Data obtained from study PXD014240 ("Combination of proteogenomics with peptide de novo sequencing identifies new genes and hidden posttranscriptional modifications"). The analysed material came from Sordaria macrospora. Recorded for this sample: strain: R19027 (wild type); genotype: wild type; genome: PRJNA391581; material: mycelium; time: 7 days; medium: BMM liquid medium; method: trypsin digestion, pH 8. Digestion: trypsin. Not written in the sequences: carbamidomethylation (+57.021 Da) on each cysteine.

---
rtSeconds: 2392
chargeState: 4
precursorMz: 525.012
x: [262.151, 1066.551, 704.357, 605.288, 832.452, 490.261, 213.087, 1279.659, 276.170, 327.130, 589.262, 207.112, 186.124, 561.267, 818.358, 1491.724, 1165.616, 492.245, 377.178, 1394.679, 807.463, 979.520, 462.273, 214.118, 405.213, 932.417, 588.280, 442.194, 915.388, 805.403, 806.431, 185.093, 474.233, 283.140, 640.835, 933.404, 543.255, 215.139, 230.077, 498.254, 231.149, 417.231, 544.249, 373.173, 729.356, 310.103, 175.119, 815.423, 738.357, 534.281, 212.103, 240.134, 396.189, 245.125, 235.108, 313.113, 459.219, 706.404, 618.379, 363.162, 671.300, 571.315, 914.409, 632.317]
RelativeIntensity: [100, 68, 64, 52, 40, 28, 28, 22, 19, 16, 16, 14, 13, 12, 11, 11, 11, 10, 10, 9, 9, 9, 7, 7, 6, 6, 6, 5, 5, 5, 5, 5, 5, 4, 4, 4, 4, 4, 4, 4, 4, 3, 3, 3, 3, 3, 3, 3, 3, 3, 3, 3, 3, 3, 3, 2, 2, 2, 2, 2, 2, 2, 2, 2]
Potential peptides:
* FKESNPDNVSFKVDLDSR (almost certain)
Modified residues: none | Molecular formula: C91H141N25O32 | Theoretical neutral mass: 2096.0174 Da | Matched intensity: 83% | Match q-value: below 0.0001 | Protein match: HMA domain-containing protein (SMACR_08246, A0A8S8ZQ87) | Taxon: Sordaria macrospora | Observed mass: 2096.019 Da
Assignments: y1 at 175.119, y2 at 262.151, y3 at 377.178, y4 at 490.261, y5 at 605.288, y6 at 704.357, y7 at 832.452, y8 at 979.520, y9 at 1066.551, y10 at 1165.616, y11 at 1279.659, y12 at 1394.679, b2 at 276.170, b3 at 405.213, b4 at 492.245, b8 at 932.417, b13+++ at 498.254, y2-NH3 at 245.125, y7-NH3 at 815.423, b4-H2O at 474.233, b5-H2O at 588.280, b5-NH3 at 589.262, b8-NH3 at 915.388, b13-NH3++ at 738.357, PD-CO internal at 185.093, NV-CO internal at 186.124, SF-CO internal at 207.112, NP internal at 212.103, PD internal at 213.087, NV internal at 214.118, DN internal at 230.077, SF internal at 235.108, NPD internal at 327.130, KESN internal at 459.219, VSFK internal at 462.273